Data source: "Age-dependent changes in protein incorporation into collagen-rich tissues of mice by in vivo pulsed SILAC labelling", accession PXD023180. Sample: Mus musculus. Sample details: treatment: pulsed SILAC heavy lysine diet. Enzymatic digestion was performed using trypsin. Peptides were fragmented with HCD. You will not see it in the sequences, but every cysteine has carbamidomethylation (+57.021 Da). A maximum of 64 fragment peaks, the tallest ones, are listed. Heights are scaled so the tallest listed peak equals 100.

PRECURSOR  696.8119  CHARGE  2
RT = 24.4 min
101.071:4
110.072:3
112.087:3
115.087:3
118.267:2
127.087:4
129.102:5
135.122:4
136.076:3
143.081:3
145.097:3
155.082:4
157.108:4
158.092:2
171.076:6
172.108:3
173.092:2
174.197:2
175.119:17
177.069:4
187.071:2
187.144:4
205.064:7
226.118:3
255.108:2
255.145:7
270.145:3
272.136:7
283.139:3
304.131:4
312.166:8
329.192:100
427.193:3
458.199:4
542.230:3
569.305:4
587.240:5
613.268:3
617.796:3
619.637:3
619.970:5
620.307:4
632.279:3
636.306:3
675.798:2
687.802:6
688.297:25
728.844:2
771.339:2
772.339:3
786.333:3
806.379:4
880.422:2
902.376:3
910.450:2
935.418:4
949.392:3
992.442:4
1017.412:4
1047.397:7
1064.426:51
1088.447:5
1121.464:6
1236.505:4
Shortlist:
1. RDGEEAGAYDGPR | 0.99
Chemical formula: C56H85N19O23
Calculated mass: 1391.6066 Da
Precursor error: +1.9 ppm
Explained intensity: 68%
Protein: Protein disulfide-isomerase A3 (Pdia3, P27773)
Peak annotations: 329.192: y3, 1064.426: b10, 688.297: parent-NH3++, 175.119: y1, 312.166: y3-NH3, 255.145: y2-NH3, 1047.397: b10-NH3, 272.136: b2, 687.802: parent-H2O++, 587.240: b5, 806.379: y8, 157.108: y1-H2O, 127.087: int GP-CO, 458.199: b4, 935.418: y9, 155.082: int GP, 1236.505: y12, 949.392: b9, 786.333: b8, 427.193: y4-NH3, 136.076: imm Y, 112.087: imm R-NH3, 255.108: b2-NH3, 158.092: y1-NH3, 187.071: int GE